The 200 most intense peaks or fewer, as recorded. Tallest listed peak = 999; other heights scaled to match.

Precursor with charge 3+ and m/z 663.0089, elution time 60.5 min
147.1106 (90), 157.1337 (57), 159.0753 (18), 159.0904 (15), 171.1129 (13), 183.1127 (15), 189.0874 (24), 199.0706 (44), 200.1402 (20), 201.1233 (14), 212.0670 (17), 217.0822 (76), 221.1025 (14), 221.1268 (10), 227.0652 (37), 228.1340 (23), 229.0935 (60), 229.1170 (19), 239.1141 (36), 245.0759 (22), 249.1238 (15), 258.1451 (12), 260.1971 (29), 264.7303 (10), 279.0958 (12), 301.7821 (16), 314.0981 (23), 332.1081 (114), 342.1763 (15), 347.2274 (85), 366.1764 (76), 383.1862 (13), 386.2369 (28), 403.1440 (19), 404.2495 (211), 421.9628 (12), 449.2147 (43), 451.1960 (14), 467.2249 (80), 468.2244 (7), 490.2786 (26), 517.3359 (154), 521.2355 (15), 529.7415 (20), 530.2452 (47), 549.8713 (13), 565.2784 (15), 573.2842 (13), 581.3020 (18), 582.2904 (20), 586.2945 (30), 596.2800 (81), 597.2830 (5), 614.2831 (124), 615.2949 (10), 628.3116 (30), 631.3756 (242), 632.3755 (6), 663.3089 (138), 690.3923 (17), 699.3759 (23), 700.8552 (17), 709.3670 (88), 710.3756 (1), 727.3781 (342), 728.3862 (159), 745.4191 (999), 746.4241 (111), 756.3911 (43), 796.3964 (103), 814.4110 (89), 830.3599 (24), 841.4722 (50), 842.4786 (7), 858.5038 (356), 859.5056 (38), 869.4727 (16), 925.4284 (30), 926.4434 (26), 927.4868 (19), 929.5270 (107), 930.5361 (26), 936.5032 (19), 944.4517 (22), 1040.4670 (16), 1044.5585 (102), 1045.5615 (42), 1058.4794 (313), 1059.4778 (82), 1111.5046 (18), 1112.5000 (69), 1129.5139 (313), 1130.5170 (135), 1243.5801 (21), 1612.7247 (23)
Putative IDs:
1) VEHTFLSEDAINNLGSLK (prob. 99%)
Modified residues: none; Elemental formula: C87H139N23O30; Monoisotopic mass: 1986.0058 Da; Share of listed intensity explained: 86%; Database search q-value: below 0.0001; Observed mass: 1986.005 Da
What each peak is:
147.1106 → y1
171.1129 → int LG
189.0874 → int SE-CO
199.0706 → int SE-H2O
200.1402 → int IN-CO
201.1233 → a2
217.0822 → int SE
221.1025 → int HT-H2O
221.1268 → int TF-CO
227.0652 → int ED-H2O
228.1340 → int IN
229.0935 → int NN
229.1170 → b2
239.1141 → int HT
245.0759 → int ED
249.1238 → int TF
258.1451 → int LGS
260.1971 → y2
314.0981 → int SED-H2O
332.1081 → int SED
342.1763 → int INN
347.2274 → y3
366.1764 → b3
386.2369 → y4-H2O
403.1440 → int SEDA
404.2495 → y4
449.2147 → b4-H2O
467.2249 → b4
468.2244 → b4 iso1
517.3359 → y5
529.7415 → b9++
586.2945 → a5
596.2800 → b5-H2O
597.2830 → b5-H2O iso1
614.2831 → b5
631.3756 → y6
632.3755 → y6 iso1
699.3759 → a6
709.3670 → b6-H2O
710.3756 → b6-H2O iso1
727.3781 → b6
728.3862 → b6 iso1
745.4191 → y7
746.4241 → y7 iso1
796.3964 → b7-H2O
814.4110 → b7
841.4722 → y8-NH3
842.4786 → y8-NH3 iso1
858.5038 → y8
859.5056 → y8 iso1
925.4284 → b8-H2O
929.5270 → y9
930.5361 → y9 iso1
1040.4670 → b9-H2O
1044.5585 → y10
1045.5615 → y10 iso1
1058.4794 → b9
1059.4778 → b9 iso1
1111.5046 → b10-H2O
1129.5139 → b10
1130.5170 → b10 iso1

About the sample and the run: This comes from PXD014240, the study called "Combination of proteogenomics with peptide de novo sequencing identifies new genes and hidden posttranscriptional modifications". The sample material stems from Sordaria macrospora. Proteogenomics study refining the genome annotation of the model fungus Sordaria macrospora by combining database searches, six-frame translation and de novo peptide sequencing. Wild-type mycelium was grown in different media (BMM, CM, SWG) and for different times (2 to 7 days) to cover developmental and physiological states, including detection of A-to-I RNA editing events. Experimental condition: strain: R19027 (wild type); genotype: wild type; genome: PRJNA391581; material: mycelium; time: 7 days; medium: BMM liquid medium; method: trypsin digestion, pH 8. For digestion, trypsin was used.